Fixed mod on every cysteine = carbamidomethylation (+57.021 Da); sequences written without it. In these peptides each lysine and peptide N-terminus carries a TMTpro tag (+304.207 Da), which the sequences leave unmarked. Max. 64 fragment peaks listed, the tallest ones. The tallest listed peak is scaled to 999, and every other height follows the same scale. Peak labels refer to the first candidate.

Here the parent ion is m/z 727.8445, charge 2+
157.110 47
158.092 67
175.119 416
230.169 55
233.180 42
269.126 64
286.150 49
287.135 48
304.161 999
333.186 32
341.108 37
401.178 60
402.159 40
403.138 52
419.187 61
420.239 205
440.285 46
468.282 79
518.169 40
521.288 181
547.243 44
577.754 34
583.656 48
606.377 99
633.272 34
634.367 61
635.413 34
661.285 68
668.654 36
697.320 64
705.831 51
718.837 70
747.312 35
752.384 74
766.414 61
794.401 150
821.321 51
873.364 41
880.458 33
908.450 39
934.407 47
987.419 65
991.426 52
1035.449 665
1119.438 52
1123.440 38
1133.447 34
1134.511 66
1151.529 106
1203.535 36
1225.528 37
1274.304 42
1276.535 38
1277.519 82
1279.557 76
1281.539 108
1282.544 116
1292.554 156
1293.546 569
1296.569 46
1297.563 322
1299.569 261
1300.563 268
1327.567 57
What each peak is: 175.119 y(1) +R; 304.161 y(2) +E; 419.187 y(3) +D; 547.243 y(4) +Q; 661.285 y(5) +N; 821.321 y(6) +C; 934.407 y(7) +I; 1035.449 y(8) +T; 420.239 b(1) +D; 521.288 b(2) +T; 634.367 b(3) +I; 794.401 b(4) +C; 908.450 b(5) +N; 1151.529 b(7) +QD; 157.110 y(1)-H2O; 158.092 y(1)-NH3; 286.150 y(2)-H2O; 287.135 y(2)-NH3; 401.178 y(3)-H2O; 402.159 y(3)-NH3; 1134.511 b(7)-NH3; 606.377 a(3); 718.837 p-H2O^2; 403.138 internal-CNQ
ID: DTICNQDER (firm)
Molecular formula: C51[13C]7H96N16[15N]2O23S | Calculated mass: 1453.6792 Da | Precursor error: -3.3 ppm | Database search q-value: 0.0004 | Taxon: Homo sapiens | Neutral mass: 1453.674 Da | Residues whose order the peaks leave open: none

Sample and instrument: Sample from Homo sapiens. Sample conditions: run type: fraction series; material: spinal cord tissue; extract: high-pH reversed-phase peptide fraction; fraction: 23. The protein sample was treated with trypsin for digestion. The measurements used Orbitrap Astral as the mass spectrometer and HCD for fragmentation.